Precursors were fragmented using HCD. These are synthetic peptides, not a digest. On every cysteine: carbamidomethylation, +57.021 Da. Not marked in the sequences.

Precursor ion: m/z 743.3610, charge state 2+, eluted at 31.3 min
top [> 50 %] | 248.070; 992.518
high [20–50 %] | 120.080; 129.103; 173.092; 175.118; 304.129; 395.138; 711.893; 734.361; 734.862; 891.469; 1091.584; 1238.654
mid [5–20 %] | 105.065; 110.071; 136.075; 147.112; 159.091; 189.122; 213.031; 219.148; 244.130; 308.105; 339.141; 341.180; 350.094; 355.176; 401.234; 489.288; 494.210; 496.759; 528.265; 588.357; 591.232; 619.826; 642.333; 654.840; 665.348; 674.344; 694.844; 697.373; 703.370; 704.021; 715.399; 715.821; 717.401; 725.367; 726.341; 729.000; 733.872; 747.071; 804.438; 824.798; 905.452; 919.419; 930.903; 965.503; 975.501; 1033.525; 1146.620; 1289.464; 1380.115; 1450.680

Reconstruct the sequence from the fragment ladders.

Precursor m/z = 743.3610, charge = 2+, neutral mass = 1484.707 Da.

Reading the y ions from the C-terminus, with water plus a proton (19.018) as the start:
y1 175.118: +156.100 = R
y3 489.288: +314.170 = a gap (could be K + W, in either order)
y4 588.357: +99.069 = V
y5 717.401: +129.044 = E
y6 804.438: +87.037 = S
y7 891.469: +87.031 = S
y8 992.518: +101.049 = T
y9 1091.584: +99.066 = V
y10 1238.654: +147.070 = F
Step from the final y ion to the whole peptide (MH+): 247.06 = a gap (could be C(+57.02) + S, in either order)

With a proton (1.007) as the starting point, the b ladder from the N-terminus reads:
b2 248.070: +247.063 = a gap (could be C(+57.02) + S, in either order)
b3 395.138: +147.068 = F
b4 494.210: +99.072 = V

Reading, N- to C-terminus: [247.063 Da]FVTSSEV[314.170 Da]R (unresolved stretches are given as masses).

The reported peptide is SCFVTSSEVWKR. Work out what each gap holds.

SC(+57.02) accounts for the 247.063 gap (calc. 247.063).
WK accounts for the 314.170 gap (calc. 314.174).
Total: 1484.708 Da calculated, 1484.707 Da from the precursor.

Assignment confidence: high
Fragment matches: {"175.118": "y(1)", "489.288": "y(3)", "588.357": "y(4)", "717.401": "y(5)", "804.438": "y(6)", "891.469": "y(7)", "992.518": "y(8)", "496.759": "y(8)^2", "1091.584": "y(9)", "1238.654": "y(10)", "619.826": "y(10)^2", "248.070": "b(2)", "395.138": "b(3)", "494.210": "b(4)", "975.501": "y(8)-NH3", "734.361": "parent-H2O^2", "734.862": "parent-NH3^2", "308.105": "internal CF", "120.080": "immonium F", "159.091": "immonium W"}